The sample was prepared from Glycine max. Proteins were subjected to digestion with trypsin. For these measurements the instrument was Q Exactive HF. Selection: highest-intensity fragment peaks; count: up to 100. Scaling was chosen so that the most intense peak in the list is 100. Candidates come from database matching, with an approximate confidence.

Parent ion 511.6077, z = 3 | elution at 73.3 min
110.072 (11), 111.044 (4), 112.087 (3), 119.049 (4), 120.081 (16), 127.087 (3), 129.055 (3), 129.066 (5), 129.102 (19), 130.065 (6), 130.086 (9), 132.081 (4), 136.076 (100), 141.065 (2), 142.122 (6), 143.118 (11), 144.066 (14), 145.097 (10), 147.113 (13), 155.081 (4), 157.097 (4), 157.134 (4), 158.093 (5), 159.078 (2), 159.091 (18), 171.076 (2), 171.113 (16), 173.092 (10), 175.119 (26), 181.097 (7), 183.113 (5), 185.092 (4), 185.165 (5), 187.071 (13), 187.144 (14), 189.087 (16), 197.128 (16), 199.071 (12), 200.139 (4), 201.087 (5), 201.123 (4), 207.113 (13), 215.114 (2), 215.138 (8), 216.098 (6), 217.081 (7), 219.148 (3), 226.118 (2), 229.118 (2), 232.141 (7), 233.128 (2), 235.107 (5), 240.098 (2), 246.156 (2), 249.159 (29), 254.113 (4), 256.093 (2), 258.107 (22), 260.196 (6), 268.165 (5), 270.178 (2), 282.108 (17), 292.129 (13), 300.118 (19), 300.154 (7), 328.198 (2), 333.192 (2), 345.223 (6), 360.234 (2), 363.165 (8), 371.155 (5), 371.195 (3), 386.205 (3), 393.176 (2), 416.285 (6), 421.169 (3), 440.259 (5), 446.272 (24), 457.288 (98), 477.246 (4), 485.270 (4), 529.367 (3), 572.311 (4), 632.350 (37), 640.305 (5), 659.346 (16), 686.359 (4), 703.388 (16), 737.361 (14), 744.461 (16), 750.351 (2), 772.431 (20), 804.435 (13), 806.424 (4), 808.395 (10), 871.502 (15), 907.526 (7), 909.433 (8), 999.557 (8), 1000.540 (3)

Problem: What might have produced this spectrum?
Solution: LGEAYQVLSDPGKR
Assignment confidence: secure

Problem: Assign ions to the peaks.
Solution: 175.119 y1; 360.234 y3; 457.288 y4; 572.311 y5; 659.346 y6; 772.431 y7; 871.502 y8; 999.557 y9; 171.113 b2; 300.154 b3; 371.195 b4; 158.093 y1-NH3; 440.259 y4-NH3; 143.118 a2; 240.098 int. GEA-H2O; 258.107 int. GEA; 282.108 int. SDP-H2O; 300.118 int. SDP; 363.165 int. AYQ; 421.169 int. GEAY; 112.087 imm R-NH3; 136.076 imm Y

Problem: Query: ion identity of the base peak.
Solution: The peak at m/z 136.076 belongs to imm Y, i.e. the immonium ion of tyrosine.

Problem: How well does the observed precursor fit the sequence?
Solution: Error +1.2 ppm vs. calculated m/z 511.6071.

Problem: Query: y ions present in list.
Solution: y1, y3, y4, y5, y6, y7, y8 and y9.